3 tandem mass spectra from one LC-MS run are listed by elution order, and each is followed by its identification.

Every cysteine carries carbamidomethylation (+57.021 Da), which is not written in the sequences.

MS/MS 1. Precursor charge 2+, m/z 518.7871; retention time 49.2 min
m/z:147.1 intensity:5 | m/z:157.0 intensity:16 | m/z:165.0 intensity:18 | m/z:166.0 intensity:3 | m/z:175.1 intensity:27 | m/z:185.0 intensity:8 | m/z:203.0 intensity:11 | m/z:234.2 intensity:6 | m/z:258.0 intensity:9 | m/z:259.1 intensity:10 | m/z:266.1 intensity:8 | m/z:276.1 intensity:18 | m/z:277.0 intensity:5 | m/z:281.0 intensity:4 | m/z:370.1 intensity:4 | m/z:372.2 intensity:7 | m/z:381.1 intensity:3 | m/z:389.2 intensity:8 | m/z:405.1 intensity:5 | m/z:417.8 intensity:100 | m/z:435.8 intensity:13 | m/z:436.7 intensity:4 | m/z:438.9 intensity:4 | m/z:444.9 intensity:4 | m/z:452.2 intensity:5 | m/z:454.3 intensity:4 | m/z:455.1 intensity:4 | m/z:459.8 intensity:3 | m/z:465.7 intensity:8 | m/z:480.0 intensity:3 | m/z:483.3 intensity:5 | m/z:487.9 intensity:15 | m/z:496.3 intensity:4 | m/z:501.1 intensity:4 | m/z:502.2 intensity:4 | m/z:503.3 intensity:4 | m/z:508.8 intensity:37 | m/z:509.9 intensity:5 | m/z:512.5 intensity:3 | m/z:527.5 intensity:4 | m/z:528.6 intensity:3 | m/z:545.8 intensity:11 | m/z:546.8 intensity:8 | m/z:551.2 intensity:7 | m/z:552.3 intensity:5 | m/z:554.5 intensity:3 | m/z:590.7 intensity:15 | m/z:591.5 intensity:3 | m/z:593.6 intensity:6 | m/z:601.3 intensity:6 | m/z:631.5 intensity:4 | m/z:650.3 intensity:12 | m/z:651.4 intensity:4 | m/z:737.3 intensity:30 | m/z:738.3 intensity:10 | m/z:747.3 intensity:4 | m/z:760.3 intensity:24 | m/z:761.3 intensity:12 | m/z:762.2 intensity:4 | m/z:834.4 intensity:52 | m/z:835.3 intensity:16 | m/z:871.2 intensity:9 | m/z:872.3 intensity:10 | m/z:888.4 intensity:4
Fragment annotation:
- 147.1: y1 +K
- 234.2: y2 +S
- 381.1: y3 +F
- 452.2: y4 +A
- 551.2: y5 +V
- 276.1: y5++
- 650.3: y6 +V
- 737.3: y7 +S
- 834.4: y8 +P
- 417.8: y8++
- 203.0: b2 +TT
- 185.0: b2-H2O
- 872.3: b9-H2O
- 175.1: a2
- 651.4: y6 13C
- 738.3: y7 13C
- 835.3: y8 13C
Ranked matches:
1. TTPSVVAFSK (very high)

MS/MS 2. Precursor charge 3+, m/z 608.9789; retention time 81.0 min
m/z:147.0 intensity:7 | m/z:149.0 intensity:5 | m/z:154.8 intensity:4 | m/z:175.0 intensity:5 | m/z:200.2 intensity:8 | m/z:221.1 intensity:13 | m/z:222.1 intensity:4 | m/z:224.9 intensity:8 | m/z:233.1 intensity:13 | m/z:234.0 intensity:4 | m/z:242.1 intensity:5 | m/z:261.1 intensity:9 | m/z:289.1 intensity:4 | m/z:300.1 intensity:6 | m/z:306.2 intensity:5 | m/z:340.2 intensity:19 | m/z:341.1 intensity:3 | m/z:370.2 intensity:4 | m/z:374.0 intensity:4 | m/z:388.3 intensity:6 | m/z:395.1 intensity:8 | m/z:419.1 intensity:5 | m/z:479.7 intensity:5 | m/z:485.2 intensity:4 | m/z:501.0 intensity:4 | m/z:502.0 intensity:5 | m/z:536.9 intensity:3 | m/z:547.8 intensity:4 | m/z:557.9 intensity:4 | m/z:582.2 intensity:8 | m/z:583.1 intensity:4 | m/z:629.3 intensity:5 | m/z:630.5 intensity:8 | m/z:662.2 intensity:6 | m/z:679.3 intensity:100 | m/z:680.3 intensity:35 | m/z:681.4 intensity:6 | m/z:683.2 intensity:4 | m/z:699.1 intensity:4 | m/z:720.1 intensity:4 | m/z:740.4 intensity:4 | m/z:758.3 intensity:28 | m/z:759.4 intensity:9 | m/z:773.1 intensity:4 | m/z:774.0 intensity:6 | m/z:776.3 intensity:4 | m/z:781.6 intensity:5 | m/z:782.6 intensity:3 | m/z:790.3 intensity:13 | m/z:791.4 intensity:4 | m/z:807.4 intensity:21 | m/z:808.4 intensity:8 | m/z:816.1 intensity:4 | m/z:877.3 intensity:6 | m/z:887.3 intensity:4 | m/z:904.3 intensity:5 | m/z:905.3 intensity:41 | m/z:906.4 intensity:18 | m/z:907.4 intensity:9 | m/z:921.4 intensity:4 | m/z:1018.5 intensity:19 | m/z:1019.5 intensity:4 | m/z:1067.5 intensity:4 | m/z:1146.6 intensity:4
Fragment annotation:
- 175.0: y1 +R
- 306.2: y2 +M
- 419.1: y3 +L
- 582.2: y4 +Y
- 679.3: y5 +P
- 340.2: y5++
- 807.4: y6 +Q
- 1067.5: y8 +FL
- 629.3: b5
- 758.3: b6 +E
- 905.3: b7 +F
- 1018.5: b8 +L
- 1146.6: b9 +Q
- 289.1: y2-NH3
- 790.3: y6-NH3
- 370.2: b3-NH3
- 680.3: y5 13C
- 759.4: b6 13C
- 791.4: y6-NH3 13C
- 808.4: y6 13C
- 906.4: b7 13C
- 1019.5: b8 13C
Ranked matches:
1. KEEEIEFLQPYLMR (very high)

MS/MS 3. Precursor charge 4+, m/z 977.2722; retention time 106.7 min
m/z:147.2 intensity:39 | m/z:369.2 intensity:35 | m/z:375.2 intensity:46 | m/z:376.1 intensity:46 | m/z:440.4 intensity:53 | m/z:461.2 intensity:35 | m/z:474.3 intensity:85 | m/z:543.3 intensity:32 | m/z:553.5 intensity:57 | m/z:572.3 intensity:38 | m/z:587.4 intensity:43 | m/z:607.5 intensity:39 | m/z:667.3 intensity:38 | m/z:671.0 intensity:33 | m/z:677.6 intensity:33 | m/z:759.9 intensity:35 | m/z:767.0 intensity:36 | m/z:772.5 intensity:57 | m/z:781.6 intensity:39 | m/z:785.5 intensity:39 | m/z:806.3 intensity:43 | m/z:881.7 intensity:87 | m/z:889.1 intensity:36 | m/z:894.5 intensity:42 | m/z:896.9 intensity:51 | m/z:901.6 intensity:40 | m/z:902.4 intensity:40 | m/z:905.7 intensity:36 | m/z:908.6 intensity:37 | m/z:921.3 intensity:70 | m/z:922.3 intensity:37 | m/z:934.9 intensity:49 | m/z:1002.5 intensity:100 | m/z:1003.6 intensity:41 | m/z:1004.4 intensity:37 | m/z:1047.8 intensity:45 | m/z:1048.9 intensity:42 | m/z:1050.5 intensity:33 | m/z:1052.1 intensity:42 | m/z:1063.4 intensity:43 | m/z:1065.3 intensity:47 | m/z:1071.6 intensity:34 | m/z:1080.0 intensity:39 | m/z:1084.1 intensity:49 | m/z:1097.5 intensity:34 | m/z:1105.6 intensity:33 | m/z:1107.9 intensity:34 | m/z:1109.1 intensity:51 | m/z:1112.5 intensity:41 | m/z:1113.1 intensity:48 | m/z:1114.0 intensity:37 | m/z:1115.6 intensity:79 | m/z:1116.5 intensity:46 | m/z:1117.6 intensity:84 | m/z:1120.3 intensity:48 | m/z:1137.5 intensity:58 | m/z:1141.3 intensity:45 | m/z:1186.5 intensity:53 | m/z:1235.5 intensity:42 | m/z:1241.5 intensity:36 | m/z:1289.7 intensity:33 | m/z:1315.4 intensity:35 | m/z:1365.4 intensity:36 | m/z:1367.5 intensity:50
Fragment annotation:
- 375.2: y3 +LSR
- 474.3: y4 +V
- 587.4: y5 +I
- 772.5: y7 +GQ
- 901.6: y8 +E
- 1002.5: y9 +T
- 1115.6: y10 +I
- 1105.6: y20++
- 894.5: b9
- 1003.6: y9 13C
- 1116.5: y10 13C
Ranked matches:
1. GSVTLLPILTM(ox)PNDDITHPIPDLTGYITEGQIVLSR (high)

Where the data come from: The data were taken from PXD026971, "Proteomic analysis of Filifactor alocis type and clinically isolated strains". Sample organism: Filifactor alocis. Sample conditions: material: cells; medium: fastidious anaerobe agar; time: 3 days; extract: tryptic digest (PreOmics iST). The enzyme used for digestion was trypsin. Data were collected with HCD fragmentation on Orbitrap Fusion. Fragment masses are of low resolution, good to about 0.5 m/z.